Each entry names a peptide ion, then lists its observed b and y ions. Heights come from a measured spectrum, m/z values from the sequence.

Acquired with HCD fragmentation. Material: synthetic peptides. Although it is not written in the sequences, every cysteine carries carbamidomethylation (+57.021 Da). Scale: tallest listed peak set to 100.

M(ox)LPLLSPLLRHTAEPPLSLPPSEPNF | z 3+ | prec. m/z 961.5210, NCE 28
166.086=3.2 y(1)
261.127=16.2 b(2)
280.129=17.4 y(2)
377.182=86.5 y(3)
471.264=5.9 b(4)
584.348=4.1 b(5)
671.380=3.1 b(6)
690.309=7.8 y(6)
787.362=100.0 y(7)
794.948=9.3 b(14)++
843.474=4.8 b(15)++
948.542=12.5 b(17)++
992.058=15.8 b(18)++
1048.600=19.8 b(19)++
1253.691=11.9 b(23)++
1294.668=8.7 y(12)
1311.718=8.4 y(24)++
1588.888=23.9 b(14)

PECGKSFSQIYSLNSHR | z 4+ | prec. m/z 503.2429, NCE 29
175.119=32.3 y(1)
200.109=6.3 y(3)++
227.103=25.7 b(2)
257.130=19.6 y(4)++
312.178=14.6 y(2)
313.672=13.1 y(5)++
357.188=11.3 y(6)++
399.210=45.8 y(3)
438.720=26.0 y(7)++
451.230=7.8 y(11)+++
495.262=17.2 y(8)++
511.224=53.4 b(9)++
513.253=100.0 y(4)
541.946=7.7 y(14)+++
567.766=36.2 b(10)++
572.250=10.7 b(5)
626.337=28.1 y(5)
638.304=18.5 y(16)+++
692.814=19.3 b(12)++
713.369=65.8 y(6)
876.432=32.0 y(7)

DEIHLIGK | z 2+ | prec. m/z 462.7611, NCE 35
147.113=100.0 y(1)
204.134=66.4 y(2)
245.077=44.5 b(2)
317.218=26.6 y(3)
340.726=12.1 y(6)++
389.708=10.5 b(7)++
405.248=7.0 y(7)++
430.302=23.6 y(4)
495.220=35.3 b(4)
567.361=35.5 y(5)
608.304=27.7 b(5)
680.445=14.0 y(6)
721.388=11.6 b(6)

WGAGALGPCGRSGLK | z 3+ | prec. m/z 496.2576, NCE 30
147.113=20.7 y(1)
244.108=14.6 b(2)
260.197=1.3 y(2)
315.145=2.7 b(3)
437.732=27.3 y(8)++
466.243=47.6 y(9)++
522.785=28.4 y(10)++
558.303=9.8 y(11)++
586.814=41.0 y(12)++
617.373=7.5 y(6)
622.332=30.3 y(13)++
650.843=100.0 y(14)++
777.404=7.1 y(7)
874.456=26.5 y(8)
931.478=42.3 y(9)
1044.562=6.6 y(10)

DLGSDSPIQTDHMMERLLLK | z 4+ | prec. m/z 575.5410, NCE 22
147.113=0.9 y(1)
229.118=19.8 b(2)
286.140=2.7 b(3)
373.172=2.1 b(4)
488.199=0.4 b(5)
505.599=0.7 y(12)+++
575.644=27.3 y(14)+++
585.828=1.0 y(9)++
604.655=7.2 y(15)+++
642.997=8.6 y(16)+++
643.341=10.2 y(10)++
672.008=11.4 y(17)+++
691.015=100.0 y(18)+++
693.865=2.9 y(11)++
718.350=0.6 b(19)+++
728.710=1.2 y(19)+++
757.895=4.2 y(12)++
814.437=1.7 y(13)++
862.963=14.7 y(14)++
906.479=2.7 y(15)++
963.992=4.1 y(16)++

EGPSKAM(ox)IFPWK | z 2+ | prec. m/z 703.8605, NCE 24
147.113=12.7 y(1)
333.192=9.9 y(2)
430.245=100.0 y(3)
489.242=2.7 b(9)++
499.251=4.1 b(5)
537.768=4.9 b(10)++
570.288=2.8 b(6)
577.313=31.4 y(4)
610.828=62.8 y(10)++
630.808=4.6 b(11)++
639.339=74.7 y(11)++
690.397=3.8 y(5)
830.408=12.2 b(8)
837.433=8.4 y(6)
908.470=43.8 y(7)
977.476=57.5 b(9)
1036.565=8.9 y(8)
1074.529=3.6 b(10)
1260.608=10.2 b(11)

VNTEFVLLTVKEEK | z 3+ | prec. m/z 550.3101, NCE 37
147.113=34.8 y(1)
203.103=42.8 y(3)++
214.119=58.8 b(2)
276.155=23.7 y(2)
315.166=9.0 b(3)
316.684=3.4 y(5)++
367.208=8.9 y(6)++
405.198=34.0 y(3)
423.750=11.0 y(7)++
444.209=2.2 b(4)
480.292=13.3 y(8)++
529.826=9.4 y(9)++
533.293=76.1 y(4)
591.277=7.9 b(5)
603.361=9.9 y(10)++
632.361=41.8 y(5)
667.882=1.8 y(11)++
690.346=2.8 b(6)
718.406=8.3 y(12)++
733.409=100.0 y(6)
846.493=84.8 y(7)
959.577=84.3 y(8)
1058.646=29.1 y(9)
1205.714=21.9 y(10)
1334.757=5.1 y(11)

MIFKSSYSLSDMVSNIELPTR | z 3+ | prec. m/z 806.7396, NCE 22
175.119=14.0 y(1)
245.132=14.8 b(2)
276.167=5.2 y(2)
373.219=100.0 y(3)
486.303=44.9 y(4)
529.273=22.4 b(9)++
615.346=76.6 y(5)
630.302=55.7 b(11)++
694.359=12.1 b(6)
695.823=43.0 b(12)++
728.430=28.5 y(6)
745.357=25.1 b(13)++
788.873=9.8 b(14)++
842.473=24.6 y(7)
857.423=10.7 b(7)
902.436=26.2 b(16)++
929.505=85.7 y(8)
944.455=7.5 b(8)
949.962=6.8 y(17)++
966.958=12.2 b(17)++
1028.573=12.5 y(9)
1057.539=14.0 b(9)
1159.614=8.2 y(10)
1259.598=18.4 b(11)
1390.638=10.0 b(12)

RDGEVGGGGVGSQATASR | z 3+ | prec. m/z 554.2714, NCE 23
175.119=1.7 y(1)
262.151=7.3 y(2)
307.648=0.6 b(6)++
317.169=6.5 y(6)++
333.188=13.1 y(3)
336.159=1.9 b(7)++
360.685=7.1 y(7)++
364.670=8.7 b(8)++
389.196=17.7 y(8)++
393.180=22.9 b(9)++
434.236=32.7 y(4)
438.730=9.4 y(9)++
442.715=25.0 b(10)++
458.199=2.3 b(4)
467.241=4.3 y(10)++
471.225=16.2 b(11)++
495.752=2.8 y(11)++
505.273=47.6 y(5)
514.741=10.8 b(12)++
524.263=2.5 y(12)++
552.773=2.7 y(13)++
557.268=9.5 b(5)
578.771=10.2 b(13)++
614.289=24.6 b(6)
633.331=22.8 y(6)
664.813=5.0 b(15)++
671.311=5.3 b(7)
700.332=2.0 b(16)++
720.363=19.8 y(7)
728.332=10.1 b(8)
743.848=0.6 b(17)++
777.385=100.0 y(8)
785.354=85.9 b(9)
876.453=3.2 y(9)
884.422=37.1 b(10)
933.475=1.7 y(10)
941.444=9.6 b(11)
1028.476=4.3 b(12)

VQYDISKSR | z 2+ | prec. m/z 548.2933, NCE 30
175.119=2.6 y(1)
228.134=45.1 b(2)
262.151=3.6 y(2)
295.685=1.6 y(5)++
353.198=1.5 y(6)++
390.246=3.3 y(3)
391.198=2.6 b(3)
434.730=13.6 y(7)++
477.278=15.0 y(4)
498.759=15.8 y(8)++
506.225=2.8 b(4)
590.362=19.6 y(5)
619.309=0.4 b(5)
705.389=26.1 y(6)
868.452=100.0 y(7)
996.511=5.5 y(8)